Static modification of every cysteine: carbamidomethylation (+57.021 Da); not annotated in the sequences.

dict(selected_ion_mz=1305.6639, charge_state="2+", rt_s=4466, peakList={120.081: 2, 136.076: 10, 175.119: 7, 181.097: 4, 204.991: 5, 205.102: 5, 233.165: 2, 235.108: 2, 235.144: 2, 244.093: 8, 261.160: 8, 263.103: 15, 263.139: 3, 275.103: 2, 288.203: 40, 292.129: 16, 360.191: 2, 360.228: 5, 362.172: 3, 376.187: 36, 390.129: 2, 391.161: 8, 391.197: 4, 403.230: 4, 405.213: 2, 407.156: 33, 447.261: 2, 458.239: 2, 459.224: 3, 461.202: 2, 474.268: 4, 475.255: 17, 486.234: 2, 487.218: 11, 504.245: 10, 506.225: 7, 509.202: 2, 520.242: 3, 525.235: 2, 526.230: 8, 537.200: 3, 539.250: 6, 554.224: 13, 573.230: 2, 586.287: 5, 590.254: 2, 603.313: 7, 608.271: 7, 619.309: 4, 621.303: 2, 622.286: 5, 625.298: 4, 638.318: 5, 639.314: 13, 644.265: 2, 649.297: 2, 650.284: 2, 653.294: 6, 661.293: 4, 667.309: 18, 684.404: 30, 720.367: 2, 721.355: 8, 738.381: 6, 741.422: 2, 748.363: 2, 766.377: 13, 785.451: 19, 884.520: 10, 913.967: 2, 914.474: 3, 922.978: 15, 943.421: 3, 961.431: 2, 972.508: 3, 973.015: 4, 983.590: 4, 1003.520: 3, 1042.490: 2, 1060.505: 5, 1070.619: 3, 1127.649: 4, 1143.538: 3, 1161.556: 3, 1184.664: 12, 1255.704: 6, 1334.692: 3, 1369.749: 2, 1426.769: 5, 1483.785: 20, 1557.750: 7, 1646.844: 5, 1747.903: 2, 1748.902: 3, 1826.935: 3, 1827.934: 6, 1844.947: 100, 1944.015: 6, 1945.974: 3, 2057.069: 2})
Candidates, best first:
#1 YQDFLVPTYGGNAGGSVVTPIADIR: high
Backbone bonds with an ion: 22 of 24 | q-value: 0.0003 | Precursor neutral mass: 2609.313 Da | Peptide ends: one end was not made by the enzyme | Order not fixed by the main ion series: Y1-Q2, P20-I21
Interpreted peaks: imm F at 120.081; imm Y at 136.076; y1 at 175.119; FL-CO internal at 233.165; DF-CO internal at 235.108; QD internal at 244.093; FL internal at 261.160; DF internal at 263.103; b2-NH3 at 275.103; y2 at 288.203; b2 at 292.129; FLV internal at 360.228; PTY internal at 362.172; DFL internal at 376.187; b3-NH3 at 390.129; QDF internal at 391.161; y3 at 403.230; b3 at 407.156; y4 at 474.268; DFLV internal at 475.255; QDFL internal at 504.245; a4 at 526.230; b4-NH3 at 537.200; b4 at 554.224; PTYGGN internal at 590.254; a5 at 639.314; b5-H2O at 649.297; b5-NH3 at 650.284; b5 at 667.309; y6 at 684.404; a6 at 738.381; b6-H2O at 748.363; b6 at 766.377; y7 at 785.451; y8 at 884.520; y19-H2O^2 at 913.967; y19-NH3^2 at 914.474; y19^2 at 922.978; y20^2 at 972.508; y20^2 13C at 973.015; y9 at 983.590; y10 at 1070.619; y11 at 1127.649; y12 at 1184.664; y13 at 1255.704; y14 at 1369.749; y15 at 1426.769; y16 at 1483.785; y17 at 1646.844; y18 at 1747.903; y18 13C at 1748.902; y19-H2O at 1826.935; y19-NH3 at 1827.934; y19 at 1844.947; y20 at 1944.015

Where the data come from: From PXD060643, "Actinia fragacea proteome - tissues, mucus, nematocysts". Organism of origin: Actinia fragacea. Experimental condition: extract: SDT buffer protein extract, trypsin digest. Digestion protease: trypsin. Instrument = Q Exactive HF; fragmentation = HCD.